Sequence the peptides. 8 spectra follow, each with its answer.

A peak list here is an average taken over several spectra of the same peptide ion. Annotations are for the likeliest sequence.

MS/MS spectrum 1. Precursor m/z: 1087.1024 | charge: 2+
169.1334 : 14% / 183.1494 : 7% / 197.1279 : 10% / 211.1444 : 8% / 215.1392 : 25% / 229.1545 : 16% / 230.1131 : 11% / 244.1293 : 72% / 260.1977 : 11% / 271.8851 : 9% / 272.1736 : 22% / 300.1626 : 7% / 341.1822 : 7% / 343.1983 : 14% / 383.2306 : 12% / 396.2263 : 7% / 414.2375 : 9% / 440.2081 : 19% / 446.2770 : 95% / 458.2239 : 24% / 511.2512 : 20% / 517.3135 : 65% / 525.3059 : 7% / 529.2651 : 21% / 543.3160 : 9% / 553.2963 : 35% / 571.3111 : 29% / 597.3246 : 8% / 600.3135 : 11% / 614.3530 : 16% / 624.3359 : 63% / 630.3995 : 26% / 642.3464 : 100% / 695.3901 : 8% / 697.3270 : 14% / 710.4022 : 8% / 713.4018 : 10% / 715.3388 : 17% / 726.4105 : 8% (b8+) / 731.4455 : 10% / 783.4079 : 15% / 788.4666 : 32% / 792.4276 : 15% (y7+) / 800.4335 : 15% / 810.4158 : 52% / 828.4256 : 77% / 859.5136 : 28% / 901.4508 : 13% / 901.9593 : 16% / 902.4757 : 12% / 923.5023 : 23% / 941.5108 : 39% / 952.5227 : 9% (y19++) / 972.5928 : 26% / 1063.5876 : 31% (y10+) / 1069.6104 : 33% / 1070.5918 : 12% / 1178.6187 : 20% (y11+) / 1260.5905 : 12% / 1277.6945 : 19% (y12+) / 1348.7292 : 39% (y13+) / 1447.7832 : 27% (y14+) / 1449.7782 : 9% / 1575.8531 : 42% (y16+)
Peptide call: GVLTNLGAVAVDTGIFTGRSPK (fairly high)
Molecular formula: C96H161N27O30
Share of listed intensity explained: 14%
Backbone bonds with an ion: 8 of 21
Protein: Phosphoenolpyruvate carboxykinase (ATP) (pckA, P22259)
Residues: 47-68

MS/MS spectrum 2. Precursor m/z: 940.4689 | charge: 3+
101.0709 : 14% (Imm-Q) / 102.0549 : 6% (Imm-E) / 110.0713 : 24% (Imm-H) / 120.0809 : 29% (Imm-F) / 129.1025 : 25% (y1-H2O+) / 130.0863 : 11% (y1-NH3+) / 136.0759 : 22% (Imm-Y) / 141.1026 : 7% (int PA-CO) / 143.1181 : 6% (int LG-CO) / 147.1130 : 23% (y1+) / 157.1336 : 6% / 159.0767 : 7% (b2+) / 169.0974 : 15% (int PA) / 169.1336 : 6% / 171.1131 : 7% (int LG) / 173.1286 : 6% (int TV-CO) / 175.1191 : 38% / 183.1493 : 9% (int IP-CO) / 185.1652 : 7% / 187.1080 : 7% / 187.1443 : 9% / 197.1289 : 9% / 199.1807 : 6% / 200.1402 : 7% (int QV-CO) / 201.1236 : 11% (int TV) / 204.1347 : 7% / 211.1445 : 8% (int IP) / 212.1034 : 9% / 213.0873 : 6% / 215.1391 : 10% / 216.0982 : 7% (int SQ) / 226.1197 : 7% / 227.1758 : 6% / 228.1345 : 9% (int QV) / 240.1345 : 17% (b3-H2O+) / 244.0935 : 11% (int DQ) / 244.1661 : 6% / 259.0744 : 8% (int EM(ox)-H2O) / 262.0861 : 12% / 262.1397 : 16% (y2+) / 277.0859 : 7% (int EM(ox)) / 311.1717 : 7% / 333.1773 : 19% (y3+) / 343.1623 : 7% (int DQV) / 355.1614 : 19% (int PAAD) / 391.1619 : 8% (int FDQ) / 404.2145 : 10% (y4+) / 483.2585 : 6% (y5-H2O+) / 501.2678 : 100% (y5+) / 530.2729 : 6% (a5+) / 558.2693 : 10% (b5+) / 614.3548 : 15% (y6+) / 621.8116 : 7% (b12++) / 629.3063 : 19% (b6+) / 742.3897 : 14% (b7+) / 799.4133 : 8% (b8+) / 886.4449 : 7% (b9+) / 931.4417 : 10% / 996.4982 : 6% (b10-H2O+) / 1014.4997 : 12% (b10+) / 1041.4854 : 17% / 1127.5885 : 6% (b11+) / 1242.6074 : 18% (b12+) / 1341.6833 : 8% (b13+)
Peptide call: GTVYHALGSQIDVVEM(ox)FDQVIPAADK (high)
Molecular formula: C125H195N31O41S
Share of listed intensity explained: 77%
Backbone bonds with an ion: 16 of 25
Protein: Dihydrolipoyl dehydrogenase (lpdA, P0A9P0)
Residues: 191-216

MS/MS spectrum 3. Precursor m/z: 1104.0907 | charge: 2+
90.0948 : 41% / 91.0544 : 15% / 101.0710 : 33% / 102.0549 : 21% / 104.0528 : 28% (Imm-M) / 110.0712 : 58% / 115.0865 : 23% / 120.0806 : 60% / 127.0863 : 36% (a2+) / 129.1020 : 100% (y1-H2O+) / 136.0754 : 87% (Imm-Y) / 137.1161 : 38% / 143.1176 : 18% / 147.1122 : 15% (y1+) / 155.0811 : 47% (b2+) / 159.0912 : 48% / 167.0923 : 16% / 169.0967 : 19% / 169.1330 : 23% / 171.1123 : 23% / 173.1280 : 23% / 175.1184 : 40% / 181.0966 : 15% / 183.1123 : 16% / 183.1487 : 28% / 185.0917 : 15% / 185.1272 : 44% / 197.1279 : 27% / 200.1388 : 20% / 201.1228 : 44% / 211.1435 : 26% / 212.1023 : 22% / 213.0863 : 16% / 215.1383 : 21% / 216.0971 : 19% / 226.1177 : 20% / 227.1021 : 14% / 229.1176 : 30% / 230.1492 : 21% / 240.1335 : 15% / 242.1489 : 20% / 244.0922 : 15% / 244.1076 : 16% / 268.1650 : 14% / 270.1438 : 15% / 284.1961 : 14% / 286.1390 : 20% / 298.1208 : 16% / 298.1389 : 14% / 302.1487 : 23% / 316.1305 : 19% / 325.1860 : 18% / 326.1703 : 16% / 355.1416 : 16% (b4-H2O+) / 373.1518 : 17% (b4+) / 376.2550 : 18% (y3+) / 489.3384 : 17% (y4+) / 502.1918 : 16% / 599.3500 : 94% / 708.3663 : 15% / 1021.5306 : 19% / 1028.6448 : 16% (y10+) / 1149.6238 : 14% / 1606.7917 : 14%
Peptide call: GPMSSLYGSDALGGVVNIITKK (fairly high)
Molecular formula: C97H163N25O31S
Share of listed intensity explained: 23%
Backbone bonds with an ion: 6 of 21
Protein: Colicin I receptor (cirA, P17315)
Residues: 138-159

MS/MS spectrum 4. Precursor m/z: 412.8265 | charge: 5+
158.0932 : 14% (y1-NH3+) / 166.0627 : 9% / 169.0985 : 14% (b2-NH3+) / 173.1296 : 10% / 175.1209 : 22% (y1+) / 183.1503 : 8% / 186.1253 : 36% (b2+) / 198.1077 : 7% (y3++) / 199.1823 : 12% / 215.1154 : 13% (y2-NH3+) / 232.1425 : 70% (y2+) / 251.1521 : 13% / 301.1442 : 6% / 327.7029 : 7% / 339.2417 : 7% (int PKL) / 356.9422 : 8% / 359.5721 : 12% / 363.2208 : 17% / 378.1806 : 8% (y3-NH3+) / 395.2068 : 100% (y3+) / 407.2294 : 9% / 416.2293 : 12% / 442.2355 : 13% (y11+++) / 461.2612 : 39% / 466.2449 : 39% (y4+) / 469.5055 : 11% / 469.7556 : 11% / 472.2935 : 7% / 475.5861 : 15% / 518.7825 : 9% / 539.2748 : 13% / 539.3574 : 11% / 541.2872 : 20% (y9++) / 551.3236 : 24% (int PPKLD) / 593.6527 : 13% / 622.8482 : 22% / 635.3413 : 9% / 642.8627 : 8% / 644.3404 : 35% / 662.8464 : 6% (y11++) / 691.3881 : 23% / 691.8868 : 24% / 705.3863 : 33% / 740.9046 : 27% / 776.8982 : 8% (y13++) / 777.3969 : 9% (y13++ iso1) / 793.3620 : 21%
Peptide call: GKPPKLDDKNRPTFAYGR (fairly high)
Molecular formula: C92H146N28O26
Share of listed intensity explained: 47%
Backbone bonds with an ion: 8 of 17
Protein: Hydrogenase-2 small chain (hybO, P69741)
Residues: 209-226

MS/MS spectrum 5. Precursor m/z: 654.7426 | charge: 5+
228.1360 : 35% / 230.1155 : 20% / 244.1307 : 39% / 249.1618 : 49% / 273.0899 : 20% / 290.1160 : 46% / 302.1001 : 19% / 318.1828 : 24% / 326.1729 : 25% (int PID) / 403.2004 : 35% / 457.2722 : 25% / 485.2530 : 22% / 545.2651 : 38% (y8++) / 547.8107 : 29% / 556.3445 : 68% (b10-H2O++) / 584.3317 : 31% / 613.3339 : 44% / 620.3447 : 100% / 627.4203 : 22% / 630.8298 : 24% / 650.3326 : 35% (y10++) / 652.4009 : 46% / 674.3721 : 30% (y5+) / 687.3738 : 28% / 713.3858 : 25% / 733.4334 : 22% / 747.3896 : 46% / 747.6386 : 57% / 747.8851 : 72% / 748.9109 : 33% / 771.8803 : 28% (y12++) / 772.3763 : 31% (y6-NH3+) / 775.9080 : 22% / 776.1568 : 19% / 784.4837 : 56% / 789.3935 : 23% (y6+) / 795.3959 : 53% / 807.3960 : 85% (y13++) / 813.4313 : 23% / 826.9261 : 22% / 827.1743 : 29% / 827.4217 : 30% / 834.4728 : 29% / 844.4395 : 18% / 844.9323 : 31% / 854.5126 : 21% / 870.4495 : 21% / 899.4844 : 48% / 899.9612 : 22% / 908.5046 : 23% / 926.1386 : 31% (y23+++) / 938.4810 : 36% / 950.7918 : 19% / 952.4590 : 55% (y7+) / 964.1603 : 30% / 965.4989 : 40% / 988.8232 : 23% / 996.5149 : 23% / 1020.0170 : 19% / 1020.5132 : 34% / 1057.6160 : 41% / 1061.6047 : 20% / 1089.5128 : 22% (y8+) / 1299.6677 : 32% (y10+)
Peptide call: GILPIDTYKKDLDAIANEPLHYDWEALR (fairly high)
Molecular formula: C150H229N37O45
Share of listed intensity explained: 23%
Backbone bonds with an ion: 8 of 27

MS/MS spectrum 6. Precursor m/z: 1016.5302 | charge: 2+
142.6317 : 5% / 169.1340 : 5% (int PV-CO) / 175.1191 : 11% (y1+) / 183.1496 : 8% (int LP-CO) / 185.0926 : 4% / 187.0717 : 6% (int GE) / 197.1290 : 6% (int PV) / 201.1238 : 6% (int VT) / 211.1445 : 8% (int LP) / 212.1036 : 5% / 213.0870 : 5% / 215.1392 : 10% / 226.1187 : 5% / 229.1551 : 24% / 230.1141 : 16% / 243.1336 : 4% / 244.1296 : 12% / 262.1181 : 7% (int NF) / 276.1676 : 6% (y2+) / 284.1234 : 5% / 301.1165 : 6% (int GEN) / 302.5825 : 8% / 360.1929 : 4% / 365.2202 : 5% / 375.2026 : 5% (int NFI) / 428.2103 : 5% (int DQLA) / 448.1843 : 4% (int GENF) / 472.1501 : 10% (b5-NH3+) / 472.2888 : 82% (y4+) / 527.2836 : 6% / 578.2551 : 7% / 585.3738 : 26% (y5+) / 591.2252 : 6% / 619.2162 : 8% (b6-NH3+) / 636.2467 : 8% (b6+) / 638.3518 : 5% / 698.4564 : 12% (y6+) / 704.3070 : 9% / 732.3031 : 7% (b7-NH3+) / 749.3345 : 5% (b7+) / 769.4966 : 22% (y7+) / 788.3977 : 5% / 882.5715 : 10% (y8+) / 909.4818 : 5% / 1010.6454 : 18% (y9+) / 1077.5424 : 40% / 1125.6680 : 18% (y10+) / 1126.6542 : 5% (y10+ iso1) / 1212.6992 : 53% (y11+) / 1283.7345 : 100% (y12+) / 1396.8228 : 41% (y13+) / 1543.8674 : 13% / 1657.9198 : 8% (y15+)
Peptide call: GMGENFIASDQLALLPVTR (high)
Molecular formula: C89H146N24O28S
Share of listed intensity explained: 71%
Backbone bonds with an ion: 13 of 18
Protein: Glutamine--fructose-6-phosphate aminotransferase [isomerizing] (glmS, P17169)
Residues: 184-202

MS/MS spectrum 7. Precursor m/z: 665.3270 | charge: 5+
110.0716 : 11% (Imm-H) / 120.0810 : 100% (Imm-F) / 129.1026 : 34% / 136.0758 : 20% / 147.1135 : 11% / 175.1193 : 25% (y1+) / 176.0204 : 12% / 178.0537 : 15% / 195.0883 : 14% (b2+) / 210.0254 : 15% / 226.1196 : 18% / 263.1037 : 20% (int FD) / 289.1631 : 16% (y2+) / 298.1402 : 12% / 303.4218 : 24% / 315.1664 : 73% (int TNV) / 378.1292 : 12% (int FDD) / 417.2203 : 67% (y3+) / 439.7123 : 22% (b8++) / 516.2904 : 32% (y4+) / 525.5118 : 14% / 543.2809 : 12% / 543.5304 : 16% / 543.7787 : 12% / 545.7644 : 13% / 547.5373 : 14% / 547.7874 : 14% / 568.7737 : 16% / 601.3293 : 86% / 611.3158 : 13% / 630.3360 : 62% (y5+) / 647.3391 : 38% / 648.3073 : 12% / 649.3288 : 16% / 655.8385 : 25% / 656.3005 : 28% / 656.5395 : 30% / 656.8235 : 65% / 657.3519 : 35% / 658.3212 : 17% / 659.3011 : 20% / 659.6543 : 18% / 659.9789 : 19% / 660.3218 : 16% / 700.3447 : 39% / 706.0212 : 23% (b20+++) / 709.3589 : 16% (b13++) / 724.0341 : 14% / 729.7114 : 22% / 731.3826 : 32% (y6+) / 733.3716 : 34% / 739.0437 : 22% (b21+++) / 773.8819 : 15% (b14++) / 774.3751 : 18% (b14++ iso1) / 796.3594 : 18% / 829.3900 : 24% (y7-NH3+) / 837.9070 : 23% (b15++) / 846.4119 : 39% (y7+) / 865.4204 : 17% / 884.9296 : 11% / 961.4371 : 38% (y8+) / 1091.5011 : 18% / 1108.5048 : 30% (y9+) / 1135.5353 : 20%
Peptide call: HGHHSHGKPLTEVEQKAANGVFDDTNVQNR (high)
Molecular formula: C140H216N48O47
Share of listed intensity explained: 45%
Backbone bonds with an ion: 15 of 29

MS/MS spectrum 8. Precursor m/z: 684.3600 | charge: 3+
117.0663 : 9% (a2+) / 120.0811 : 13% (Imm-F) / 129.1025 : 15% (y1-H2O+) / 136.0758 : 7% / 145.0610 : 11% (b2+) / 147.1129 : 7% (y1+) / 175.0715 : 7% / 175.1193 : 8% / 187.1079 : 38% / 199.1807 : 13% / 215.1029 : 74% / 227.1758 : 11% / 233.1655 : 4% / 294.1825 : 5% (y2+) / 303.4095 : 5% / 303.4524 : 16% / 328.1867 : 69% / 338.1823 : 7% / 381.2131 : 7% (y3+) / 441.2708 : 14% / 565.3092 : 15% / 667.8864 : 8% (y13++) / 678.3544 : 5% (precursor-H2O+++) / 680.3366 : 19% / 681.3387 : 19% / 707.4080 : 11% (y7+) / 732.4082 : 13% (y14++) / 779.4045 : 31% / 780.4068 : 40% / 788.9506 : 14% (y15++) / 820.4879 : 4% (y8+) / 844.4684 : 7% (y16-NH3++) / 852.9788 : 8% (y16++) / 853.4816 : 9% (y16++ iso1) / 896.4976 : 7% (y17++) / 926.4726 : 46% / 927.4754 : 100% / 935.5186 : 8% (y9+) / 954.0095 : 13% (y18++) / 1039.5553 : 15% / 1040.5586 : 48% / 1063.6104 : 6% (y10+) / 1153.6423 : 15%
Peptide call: GSN(deam)SQLETAVKDLGAVVSFK (high)
Molecular formula: C89H147N23O32
Share of listed intensity explained: 23%
Backbone bonds with an ion: 13 of 19

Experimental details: The sample derives from Escherichia coli. The method of fragmentation was HCD.